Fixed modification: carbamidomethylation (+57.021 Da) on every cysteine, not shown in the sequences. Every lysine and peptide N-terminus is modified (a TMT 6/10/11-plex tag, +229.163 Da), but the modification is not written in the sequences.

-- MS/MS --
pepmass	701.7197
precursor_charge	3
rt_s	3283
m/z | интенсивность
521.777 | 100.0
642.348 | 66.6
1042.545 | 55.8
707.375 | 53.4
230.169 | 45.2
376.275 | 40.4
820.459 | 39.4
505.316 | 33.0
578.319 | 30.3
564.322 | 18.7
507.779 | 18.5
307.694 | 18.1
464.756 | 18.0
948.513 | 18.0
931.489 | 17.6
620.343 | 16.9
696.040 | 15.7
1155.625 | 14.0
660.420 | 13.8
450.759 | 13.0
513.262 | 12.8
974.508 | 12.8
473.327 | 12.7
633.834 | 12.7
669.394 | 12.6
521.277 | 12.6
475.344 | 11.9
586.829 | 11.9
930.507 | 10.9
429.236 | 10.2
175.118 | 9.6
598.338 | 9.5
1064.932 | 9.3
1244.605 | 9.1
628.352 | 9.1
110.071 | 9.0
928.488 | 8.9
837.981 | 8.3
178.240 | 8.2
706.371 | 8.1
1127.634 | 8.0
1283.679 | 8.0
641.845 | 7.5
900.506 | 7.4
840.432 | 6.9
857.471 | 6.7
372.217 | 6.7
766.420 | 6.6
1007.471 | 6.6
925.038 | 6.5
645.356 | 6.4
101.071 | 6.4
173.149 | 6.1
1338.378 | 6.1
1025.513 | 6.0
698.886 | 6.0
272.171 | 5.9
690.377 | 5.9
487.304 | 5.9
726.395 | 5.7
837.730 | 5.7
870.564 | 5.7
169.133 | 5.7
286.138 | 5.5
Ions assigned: {"y1 +K": 376.275, "y2 +E": 505.316, "y3 +D": 620.343, "y4 +S": 707.375, "y5 +L": 820.459, "y6 +Q": 948.513, "b3^2+ +RLD": 307.694, "b4^2+ +E": 372.217, "b5 +N": 857.471, "b5^2+": 429.236, "b6^2+ +A": 464.756, "b7 +N": 1042.545, "b7^2+": 521.777, "b8 +I": 1155.625, "b8^2+": 578.319, "b9 +Q": 1283.679, "b9^2+": 642.348, "b10^2+ +L": 698.886, "y2-H2O": 487.304, "y6-H2O": 930.507, "y6-NH3": 931.489, "b4-NH3": 726.395, "b5-NH3": 840.432, "b7-NH3": 1025.513, "b7-NH3^2+": 513.262, "b9-NH3^2+": 633.834, "b10-NH3^2+": 690.377, "a8": 1127.634, "p-NH3^3+": 696.040, "Q immonium": 101.071, "intact tag": 230.169}
Top candidate: RLDENANIQLSDEK, very high, 99%
Modifications: only the fixed ones
Molecular formula: C83[13C]8H153N23[15N]2O31
Mass error: -0.0 ppm
Bonds covered: 11 of 13
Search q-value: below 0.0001
Source protein: Cytochrome P450 1A1 (CYP1A1, Q5KQT7)
Position in protein: 298-311
Species: Felis catus
Stretches of unproven order: R1-D3

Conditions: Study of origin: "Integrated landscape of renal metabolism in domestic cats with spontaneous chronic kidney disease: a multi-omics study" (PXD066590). Species sampled: Felis catus. Sample details: material: kidney cortex. The peptides come from proteins digested with trypsin. The instrument in this experiment was Orbitrap Fusion Lumos.